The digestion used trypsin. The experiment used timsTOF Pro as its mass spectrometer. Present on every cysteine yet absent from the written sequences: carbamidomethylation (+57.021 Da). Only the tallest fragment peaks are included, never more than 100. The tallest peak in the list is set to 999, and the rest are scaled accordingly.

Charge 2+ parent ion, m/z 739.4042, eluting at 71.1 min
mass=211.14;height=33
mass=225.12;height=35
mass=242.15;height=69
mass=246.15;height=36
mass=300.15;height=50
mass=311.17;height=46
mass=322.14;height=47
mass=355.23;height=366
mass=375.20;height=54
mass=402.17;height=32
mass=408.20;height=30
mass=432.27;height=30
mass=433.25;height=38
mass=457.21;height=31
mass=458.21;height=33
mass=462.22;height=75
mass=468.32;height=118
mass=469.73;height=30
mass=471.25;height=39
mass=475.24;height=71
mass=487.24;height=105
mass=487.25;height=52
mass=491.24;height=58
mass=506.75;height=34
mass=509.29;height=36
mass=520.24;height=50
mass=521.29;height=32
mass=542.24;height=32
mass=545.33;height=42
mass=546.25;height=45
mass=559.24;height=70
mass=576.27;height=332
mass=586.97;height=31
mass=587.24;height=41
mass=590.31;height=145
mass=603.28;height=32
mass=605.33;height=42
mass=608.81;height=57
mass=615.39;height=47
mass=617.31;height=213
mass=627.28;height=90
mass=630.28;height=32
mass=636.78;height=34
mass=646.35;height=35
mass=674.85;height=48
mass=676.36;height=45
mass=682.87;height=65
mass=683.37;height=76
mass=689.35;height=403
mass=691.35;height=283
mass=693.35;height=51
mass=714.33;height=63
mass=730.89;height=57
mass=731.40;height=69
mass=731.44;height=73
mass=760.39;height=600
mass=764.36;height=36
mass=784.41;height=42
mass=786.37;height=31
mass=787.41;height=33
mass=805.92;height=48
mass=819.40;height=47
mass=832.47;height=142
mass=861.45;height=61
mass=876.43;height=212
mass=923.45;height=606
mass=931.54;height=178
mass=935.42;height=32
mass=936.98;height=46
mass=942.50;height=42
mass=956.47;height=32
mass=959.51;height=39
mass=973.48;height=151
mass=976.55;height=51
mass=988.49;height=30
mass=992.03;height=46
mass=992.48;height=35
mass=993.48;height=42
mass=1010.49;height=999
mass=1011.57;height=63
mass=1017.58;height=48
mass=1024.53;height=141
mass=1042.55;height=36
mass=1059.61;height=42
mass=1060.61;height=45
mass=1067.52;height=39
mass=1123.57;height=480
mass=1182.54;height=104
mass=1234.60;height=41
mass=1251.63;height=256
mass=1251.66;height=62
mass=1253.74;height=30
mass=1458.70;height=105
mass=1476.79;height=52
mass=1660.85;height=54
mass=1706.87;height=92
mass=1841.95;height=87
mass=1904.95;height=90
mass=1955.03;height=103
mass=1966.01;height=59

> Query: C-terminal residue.
R (arginine).

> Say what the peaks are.
y(2) +AR 246.15
y(3) +E 375.20
y(4) +S 462.22
y(5) +N 576.27
y(6) +L 689.35
y(7) +A 760.39
y(8) +Y 923.45
y(9) +S 1010.49
y(10) +L 1123.57
y(11) +Q 1251.63
b(3) +ILQ 355.23
b(4) +L 468.32
y(5)-NH3 559.24
y(9)-H2O 992.48
y(11)-NH3 1234.60
y(11)-H2O 2+ 617.31
precursor-NH3 2+ 730.89
LQ internal 242.15
precursor-NH3 2+ M+1 731.40
y(9)-H2O M+1 993.48

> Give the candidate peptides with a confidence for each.
ILQLSYALNSEAR
Probability: 99%

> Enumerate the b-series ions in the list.
b3 and b4.

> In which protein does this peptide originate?
Alpha-2-macroglobulin-like (LOC116038988, A0A8C9XM70, Sander lucioperca), residues 176 to 188 (other genes whose proteins hold it: 10).